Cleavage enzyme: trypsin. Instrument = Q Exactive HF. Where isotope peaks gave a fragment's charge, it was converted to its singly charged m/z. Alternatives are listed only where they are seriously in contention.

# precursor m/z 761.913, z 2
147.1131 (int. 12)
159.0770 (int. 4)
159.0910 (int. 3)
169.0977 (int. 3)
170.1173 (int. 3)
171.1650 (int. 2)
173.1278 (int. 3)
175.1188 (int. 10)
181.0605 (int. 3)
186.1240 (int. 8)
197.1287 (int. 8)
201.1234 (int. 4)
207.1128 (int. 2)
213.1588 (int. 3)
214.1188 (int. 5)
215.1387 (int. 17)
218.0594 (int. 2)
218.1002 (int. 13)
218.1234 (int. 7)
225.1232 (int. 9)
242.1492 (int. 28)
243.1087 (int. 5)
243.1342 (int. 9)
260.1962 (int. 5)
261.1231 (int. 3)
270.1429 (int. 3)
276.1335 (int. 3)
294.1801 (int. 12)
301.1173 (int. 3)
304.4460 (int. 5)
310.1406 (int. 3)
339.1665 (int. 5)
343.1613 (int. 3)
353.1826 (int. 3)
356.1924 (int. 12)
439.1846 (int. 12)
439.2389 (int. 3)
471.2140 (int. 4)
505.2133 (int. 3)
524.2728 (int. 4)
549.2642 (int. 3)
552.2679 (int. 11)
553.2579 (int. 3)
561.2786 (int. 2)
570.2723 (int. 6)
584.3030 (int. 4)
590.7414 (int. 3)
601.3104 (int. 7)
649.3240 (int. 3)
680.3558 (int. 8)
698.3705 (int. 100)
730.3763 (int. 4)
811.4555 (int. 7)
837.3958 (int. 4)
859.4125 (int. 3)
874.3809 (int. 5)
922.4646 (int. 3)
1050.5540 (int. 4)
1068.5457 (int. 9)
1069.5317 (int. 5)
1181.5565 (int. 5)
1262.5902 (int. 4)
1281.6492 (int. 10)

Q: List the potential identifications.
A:
1) LQNVEQLPPDEIK, 99%

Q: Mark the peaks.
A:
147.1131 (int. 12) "y1"
159.0770 (int. 4) "unknown"
159.0910 (int. 3) "unknown"
169.0977 (int. 3) "unknown"
170.1173 (int. 3) "unknown"
171.1650 (int. 2) "unknown"
173.1278 (int. 3) "unknown"
175.1188 (int. 10) "unknown"
181.0605 (int. 3) "unknown"
186.1240 (int. 8) "int. NV-CO"
197.1287 (int. 8) "unknown"
201.1234 (int. 4) "unknown"
207.1128 (int. 2) "unknown"
213.1588 (int. 3) "unknown"
214.1188 (int. 5) "int. NV"
215.1387 (int. 17) "int. EI-CO"
218.0594 (int. 2) "unknown"
218.1002 (int. 13) "unknown"
218.1234 (int. 7) "unknown"
225.1232 (int. 9) "b2-NH3"
242.1492 (int. 28) "b2"
243.1087 (int. 5) "int. QN"
243.1342 (int. 9) "int. EI"
260.1962 (int. 5) "y2"
261.1231 (int. 3) "unknown"
270.1429 (int. 3) "unknown"
276.1335 (int. 3) "unknown"
294.1801 (int. 12) "unknown"
301.1173 (int. 3) "unknown"
304.4460 (int. 5) "unknown"
310.1406 (int. 3) "int. PPD"
339.1665 (int. 5) "b3-NH3"
343.1613 (int. 3) "int. NVE"
353.1826 (int. 3) "unknown"
356.1924 (int. 12) "b3"
439.1846 (int. 12) "int. PPDE"
439.2389 (int. 3) "unknown"
471.2140 (int. 4) "unknown"
505.2133 (int. 3) "unknown"
524.2728 (int. 4) "unknown"
549.2642 (int. 3) "unknown"
552.2679 (int. 11) "int. PPDEI"
553.2579 (int. 3) "unknown"
561.2786 (int. 2) "unknown"
570.2723 (int. 6) "unknown"
584.3030 (int. 4) "b5"
590.7414 (int. 3) "unknown"
601.3104 (int. 7) "unknown"
649.3240 (int. 3) "unknown"
680.3558 (int. 8) "y6-H2O"
698.3705 (int. 100) "y6"
730.3763 (int. 4) "unknown"
811.4555 (int. 7) "y7"
837.3958 (int. 4) "unknown"
859.4125 (int. 3) "unknown"
874.3809 (int. 5) "unknown"
922.4646 (int. 3) "unknown"
1050.5540 (int. 4) "y9-H2O"
1068.5457 (int. 9) "y9"
1069.5317 (int. 5) "unknown"
1181.5565 (int. 5) "unknown"
1262.5902 (int. 4) "unknown"
1281.6492 (int. 10) "unknown"

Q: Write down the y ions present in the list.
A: y1, y2, y6, y7 and y9.

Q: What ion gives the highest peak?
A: Identity of m/z 698.3705: y6 - the last 6 residues (PPDEIK), charge 1+.